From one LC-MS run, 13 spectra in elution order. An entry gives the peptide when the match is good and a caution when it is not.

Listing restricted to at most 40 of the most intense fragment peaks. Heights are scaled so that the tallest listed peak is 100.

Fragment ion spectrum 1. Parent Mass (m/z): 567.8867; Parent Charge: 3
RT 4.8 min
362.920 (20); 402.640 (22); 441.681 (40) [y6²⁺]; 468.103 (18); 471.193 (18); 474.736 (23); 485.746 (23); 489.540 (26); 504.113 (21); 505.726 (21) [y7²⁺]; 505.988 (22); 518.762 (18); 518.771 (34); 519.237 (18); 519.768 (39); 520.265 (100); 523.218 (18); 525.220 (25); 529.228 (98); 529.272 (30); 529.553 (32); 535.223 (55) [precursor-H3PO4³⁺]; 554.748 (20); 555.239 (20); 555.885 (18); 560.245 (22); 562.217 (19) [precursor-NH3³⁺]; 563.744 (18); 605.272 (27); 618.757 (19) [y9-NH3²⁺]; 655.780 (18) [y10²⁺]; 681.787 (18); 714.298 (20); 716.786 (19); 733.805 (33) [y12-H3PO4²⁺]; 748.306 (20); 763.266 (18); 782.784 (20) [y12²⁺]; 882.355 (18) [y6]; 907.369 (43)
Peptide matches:
  HS(ph)SGQDKPHETY(ph)R	0.75
  HSS(ph)GQDKPHETY(ph)R	0.15
The site of the modification is ambiguous.
Taxon: Homo sapiens

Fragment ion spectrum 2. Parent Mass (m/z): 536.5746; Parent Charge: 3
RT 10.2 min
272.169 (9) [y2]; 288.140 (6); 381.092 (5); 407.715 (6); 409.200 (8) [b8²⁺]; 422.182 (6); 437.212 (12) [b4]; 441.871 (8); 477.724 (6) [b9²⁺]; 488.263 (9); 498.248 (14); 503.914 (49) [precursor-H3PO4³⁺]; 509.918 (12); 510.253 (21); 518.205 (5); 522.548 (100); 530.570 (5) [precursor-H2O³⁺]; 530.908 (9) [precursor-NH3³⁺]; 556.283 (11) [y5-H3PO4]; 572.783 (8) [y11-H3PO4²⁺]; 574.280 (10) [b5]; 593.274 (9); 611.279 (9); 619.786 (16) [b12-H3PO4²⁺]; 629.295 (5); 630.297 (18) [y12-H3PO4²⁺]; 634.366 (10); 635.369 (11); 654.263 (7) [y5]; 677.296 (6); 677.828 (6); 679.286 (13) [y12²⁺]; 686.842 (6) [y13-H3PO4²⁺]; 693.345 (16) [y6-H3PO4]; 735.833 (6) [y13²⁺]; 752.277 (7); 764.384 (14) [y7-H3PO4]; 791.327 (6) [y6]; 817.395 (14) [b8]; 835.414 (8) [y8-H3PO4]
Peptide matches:
  HLDAHTAAHSQS(ph)PR	0.90
  HLDAHTAAHS(ph)QSPR	0.05
The site of the modification is ambiguous.
Modifications: phosphorylation on S12; Precursor mass error: +1.1 ppm; Share of listed intensity explained: 49%; Taxon: Homo sapiens

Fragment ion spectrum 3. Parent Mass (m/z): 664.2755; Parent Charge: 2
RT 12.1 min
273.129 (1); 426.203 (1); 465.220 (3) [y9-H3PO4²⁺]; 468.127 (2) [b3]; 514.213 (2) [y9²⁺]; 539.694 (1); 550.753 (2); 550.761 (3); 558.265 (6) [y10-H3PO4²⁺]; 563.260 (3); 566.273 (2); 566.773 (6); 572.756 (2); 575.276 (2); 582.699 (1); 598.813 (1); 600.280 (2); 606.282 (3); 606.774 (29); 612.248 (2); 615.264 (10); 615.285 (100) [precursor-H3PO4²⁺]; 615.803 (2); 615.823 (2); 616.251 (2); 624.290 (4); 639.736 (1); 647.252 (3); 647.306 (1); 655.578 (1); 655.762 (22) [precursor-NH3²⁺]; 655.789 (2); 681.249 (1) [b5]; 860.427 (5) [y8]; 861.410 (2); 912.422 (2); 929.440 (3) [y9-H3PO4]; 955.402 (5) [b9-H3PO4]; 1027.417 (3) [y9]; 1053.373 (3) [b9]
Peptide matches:
  NWS(ph)GRGEGEQK	0.99
Modifications: phosphorylation on S3; Precursor mass error: +0.8 ppm; Share of listed intensity explained: 62%; Taxon: Homo sapiens

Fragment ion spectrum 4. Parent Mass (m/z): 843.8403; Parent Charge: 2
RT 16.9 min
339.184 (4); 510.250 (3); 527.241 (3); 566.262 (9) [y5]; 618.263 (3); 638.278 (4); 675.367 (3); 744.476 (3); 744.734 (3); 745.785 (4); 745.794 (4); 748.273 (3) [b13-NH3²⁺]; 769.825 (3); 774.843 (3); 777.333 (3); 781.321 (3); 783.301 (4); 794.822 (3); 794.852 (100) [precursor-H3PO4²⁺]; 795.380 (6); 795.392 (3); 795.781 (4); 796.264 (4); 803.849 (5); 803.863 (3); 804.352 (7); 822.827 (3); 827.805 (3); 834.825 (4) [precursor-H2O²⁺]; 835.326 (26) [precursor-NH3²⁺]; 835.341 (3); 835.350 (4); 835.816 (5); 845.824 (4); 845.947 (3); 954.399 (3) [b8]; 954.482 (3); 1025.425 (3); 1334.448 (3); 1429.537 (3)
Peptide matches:
  NQGGYDRYS(ph)GGNYR	0.45
  NQGGY(ph)DRYSGGNYR	0.10
The site of the modification is ambiguous.

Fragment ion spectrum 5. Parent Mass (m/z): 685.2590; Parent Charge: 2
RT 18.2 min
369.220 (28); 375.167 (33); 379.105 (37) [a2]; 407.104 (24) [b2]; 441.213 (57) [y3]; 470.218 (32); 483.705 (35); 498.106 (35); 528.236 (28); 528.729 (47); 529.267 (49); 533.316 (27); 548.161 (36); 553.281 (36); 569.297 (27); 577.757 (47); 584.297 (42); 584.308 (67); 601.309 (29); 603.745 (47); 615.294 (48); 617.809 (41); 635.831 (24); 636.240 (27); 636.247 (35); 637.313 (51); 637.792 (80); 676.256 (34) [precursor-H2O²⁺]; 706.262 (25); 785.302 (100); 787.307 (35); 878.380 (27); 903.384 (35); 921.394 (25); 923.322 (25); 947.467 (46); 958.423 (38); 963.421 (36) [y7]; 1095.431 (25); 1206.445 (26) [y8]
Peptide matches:
  YY(ph)SC(cam)FQEHR	0.90
Modifications: phosphorylation on Y2 and carbamidomethylation on C4; Precursor mass error: +5.6 ppm; Share of listed intensity explained: 14%; Taxon: Homo sapiens

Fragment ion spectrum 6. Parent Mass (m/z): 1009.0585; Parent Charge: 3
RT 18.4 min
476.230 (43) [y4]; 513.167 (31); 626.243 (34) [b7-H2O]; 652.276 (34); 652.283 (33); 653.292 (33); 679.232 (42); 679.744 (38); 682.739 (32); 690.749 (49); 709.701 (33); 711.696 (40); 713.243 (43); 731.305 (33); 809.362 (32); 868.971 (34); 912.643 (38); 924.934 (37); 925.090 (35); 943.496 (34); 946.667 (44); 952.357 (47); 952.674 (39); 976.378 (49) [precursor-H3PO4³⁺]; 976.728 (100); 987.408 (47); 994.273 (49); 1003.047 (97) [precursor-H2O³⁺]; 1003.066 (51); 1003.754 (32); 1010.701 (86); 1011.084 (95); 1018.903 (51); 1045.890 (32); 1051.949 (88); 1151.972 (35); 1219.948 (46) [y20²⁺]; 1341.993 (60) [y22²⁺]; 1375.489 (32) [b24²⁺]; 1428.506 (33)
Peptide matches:
  LGGDEDGY(ph)EEEEDENSRQSDNTEAEK	0.35
  LGGDEDGYEEEEDENSRQS(ph)DNTEAEK	0.15
  LGGDEDGYEEEEDENS(ph)RQSDNTEAEK	0.05
The site of the modification is ambiguous.

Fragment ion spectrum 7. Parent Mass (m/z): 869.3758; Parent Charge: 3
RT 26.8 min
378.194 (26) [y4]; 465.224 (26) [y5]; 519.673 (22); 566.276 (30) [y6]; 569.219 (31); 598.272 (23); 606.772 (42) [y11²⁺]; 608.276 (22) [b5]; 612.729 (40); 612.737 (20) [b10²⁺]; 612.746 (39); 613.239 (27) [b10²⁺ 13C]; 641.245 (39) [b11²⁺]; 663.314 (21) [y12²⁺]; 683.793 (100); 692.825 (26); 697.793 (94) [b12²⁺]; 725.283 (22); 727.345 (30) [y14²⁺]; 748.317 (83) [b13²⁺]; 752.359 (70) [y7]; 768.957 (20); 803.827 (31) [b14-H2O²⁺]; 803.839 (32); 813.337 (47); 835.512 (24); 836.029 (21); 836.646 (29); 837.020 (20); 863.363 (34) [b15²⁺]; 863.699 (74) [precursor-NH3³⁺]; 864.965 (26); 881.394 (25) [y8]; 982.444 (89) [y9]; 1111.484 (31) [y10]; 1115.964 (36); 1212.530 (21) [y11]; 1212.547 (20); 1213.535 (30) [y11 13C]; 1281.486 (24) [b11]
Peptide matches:
  VEHNQSY(ph)SQAGITETEWTSGSSK	0.95
Modifications: phosphorylation on Y7; Precursor mass error: +3.3 ppm; Share of listed intensity explained: 61%; Taxon: Homo sapiens

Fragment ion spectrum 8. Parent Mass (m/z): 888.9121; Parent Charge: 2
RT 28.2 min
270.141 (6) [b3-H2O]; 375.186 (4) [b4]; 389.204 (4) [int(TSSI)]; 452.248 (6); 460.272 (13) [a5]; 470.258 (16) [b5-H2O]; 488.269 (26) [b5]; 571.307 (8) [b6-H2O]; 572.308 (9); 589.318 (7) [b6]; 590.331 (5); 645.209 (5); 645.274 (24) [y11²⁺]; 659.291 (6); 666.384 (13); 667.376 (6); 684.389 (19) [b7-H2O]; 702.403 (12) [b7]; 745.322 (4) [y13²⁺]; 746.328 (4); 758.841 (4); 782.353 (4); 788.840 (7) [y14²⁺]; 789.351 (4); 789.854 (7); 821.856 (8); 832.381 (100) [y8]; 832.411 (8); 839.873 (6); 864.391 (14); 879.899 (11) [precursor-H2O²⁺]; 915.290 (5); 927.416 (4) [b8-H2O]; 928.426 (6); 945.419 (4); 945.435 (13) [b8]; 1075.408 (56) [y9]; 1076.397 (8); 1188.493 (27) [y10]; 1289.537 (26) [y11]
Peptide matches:
  VTSSITIY(ph)PSDSSSPR	0.90
Modifications: phosphorylation on Y8; Precursor mass error: +6.6 ppm; Share of listed intensity explained: 74%; Taxon: Homo sapiens

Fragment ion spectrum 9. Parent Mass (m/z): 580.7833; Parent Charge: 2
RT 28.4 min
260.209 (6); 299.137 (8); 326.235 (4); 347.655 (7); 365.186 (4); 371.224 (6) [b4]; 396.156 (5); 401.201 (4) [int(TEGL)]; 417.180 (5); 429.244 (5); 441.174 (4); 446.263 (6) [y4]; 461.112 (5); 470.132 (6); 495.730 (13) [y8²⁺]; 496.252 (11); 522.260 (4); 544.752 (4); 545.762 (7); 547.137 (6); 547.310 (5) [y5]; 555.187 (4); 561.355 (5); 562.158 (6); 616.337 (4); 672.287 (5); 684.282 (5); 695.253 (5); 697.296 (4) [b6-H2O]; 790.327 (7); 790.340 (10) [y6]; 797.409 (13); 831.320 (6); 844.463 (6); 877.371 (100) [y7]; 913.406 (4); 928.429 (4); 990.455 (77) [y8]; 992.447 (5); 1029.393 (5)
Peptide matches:
  AVISY(ph)TEGLK	0.99
Modifications: phosphorylation on Y5; Precursor mass error: -0.5 ppm; Share of listed intensity explained: 56%; Taxon: Homo sapiens

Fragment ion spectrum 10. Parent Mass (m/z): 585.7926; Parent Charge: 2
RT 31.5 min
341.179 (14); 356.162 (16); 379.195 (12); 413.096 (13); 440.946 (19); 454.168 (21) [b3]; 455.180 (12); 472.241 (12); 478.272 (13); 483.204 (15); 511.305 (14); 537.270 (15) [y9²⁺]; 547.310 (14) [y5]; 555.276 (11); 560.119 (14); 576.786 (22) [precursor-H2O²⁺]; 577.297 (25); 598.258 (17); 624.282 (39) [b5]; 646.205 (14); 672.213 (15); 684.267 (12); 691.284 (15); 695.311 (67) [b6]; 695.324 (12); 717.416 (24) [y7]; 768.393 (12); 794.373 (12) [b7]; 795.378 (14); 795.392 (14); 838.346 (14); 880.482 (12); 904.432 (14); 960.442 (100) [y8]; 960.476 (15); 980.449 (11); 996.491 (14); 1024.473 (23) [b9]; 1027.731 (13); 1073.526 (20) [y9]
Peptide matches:
  PIY(ph)GLAVETK	0.85
Modifications: phosphorylation on Y3; Precursor mass error: -2.3 ppm; Share of listed intensity explained: 47%

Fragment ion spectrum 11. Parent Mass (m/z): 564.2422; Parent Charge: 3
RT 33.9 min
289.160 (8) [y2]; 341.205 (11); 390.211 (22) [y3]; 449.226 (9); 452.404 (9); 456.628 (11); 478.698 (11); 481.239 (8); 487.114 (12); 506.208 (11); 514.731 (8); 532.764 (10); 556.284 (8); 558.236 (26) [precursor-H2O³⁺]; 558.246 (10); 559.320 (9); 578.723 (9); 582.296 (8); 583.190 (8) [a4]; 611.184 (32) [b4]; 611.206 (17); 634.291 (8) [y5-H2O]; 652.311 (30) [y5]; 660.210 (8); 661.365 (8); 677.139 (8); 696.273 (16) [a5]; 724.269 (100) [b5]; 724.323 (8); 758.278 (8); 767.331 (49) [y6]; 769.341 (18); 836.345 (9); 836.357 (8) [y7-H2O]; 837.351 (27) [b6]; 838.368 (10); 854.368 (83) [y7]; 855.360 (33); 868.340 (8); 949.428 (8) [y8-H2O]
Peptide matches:
  HY(ph)TELLSDDFTNR	0.99
Modifications: phosphorylation on Y2; Precursor mass error: +0.7 ppm; Share of listed intensity explained: 60%; Taxon: Homo sapiens

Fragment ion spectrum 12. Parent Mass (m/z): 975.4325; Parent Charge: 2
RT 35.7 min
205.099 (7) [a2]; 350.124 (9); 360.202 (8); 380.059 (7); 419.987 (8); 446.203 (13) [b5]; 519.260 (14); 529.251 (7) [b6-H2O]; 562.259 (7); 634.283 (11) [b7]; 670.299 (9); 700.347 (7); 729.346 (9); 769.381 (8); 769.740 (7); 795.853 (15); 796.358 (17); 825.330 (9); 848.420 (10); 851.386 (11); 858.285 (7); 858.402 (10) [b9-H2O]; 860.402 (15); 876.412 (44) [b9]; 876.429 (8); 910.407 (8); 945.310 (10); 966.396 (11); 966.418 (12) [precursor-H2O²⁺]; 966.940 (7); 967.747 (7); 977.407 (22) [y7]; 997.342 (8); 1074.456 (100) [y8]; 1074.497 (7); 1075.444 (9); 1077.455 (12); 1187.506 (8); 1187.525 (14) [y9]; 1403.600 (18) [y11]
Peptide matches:
  MTGGVTSELPETEY(ph)SLR	0.90
Modifications: phosphorylation on Y14; Precursor mass error: +0.8 ppm; Share of listed intensity explained: 49%; Taxon: Homo sapiens

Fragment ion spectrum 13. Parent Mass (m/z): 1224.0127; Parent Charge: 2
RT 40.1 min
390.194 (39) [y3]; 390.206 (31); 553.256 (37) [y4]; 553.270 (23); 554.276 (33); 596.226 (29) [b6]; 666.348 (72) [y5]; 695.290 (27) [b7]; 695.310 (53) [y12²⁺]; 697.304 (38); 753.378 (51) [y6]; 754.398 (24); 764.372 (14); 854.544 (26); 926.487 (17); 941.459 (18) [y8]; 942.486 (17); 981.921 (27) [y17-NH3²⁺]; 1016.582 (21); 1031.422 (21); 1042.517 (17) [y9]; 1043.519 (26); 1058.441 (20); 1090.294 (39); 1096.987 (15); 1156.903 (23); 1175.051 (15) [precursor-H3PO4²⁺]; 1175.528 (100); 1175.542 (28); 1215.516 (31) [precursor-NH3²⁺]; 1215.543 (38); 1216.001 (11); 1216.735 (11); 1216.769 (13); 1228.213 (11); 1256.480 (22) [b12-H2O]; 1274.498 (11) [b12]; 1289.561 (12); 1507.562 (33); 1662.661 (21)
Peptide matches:
  (pyro)-QGSPDQVS(ph)PVSEMTSTSLYQDK	0.75
  (pyro)-QGSPDQVSPVS(ph)EMTSTSLYQDK	0.10
The site of the modification is ambiguous.
Taxon: Homo sapiens

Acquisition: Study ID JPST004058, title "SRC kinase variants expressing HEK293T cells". Sample species: Homo sapiens. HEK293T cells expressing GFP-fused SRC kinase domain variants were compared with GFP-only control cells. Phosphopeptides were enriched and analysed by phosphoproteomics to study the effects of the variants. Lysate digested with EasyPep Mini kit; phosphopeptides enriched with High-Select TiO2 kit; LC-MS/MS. The sample: strain: HEK293T; material: cell lysate; extract: TiO2 phosphopeptide enrichment. Digestion protease: trypsin.